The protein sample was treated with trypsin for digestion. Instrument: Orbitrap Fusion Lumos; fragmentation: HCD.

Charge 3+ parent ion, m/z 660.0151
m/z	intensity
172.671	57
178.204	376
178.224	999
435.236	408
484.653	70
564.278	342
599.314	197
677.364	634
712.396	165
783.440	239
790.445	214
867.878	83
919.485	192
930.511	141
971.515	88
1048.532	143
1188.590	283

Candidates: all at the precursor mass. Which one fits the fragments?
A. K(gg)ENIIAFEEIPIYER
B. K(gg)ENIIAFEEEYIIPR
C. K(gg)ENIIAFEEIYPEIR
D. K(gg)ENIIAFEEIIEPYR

Answer D: K(gg)ENIIAFEEIIEPYR. The b and y ion matches total 9 for A, 8 for B, 9 for C and 11 for D.

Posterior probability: 0.99
Fragment ions:
y3: 435.236
y4: 564.278
b4: 599.314
y5: 677.364
b5: 712.396
b6: 783.440
y6: 790.445
y7: 919.485
b7: 930.511
y8: 1048.532
b9: 1188.590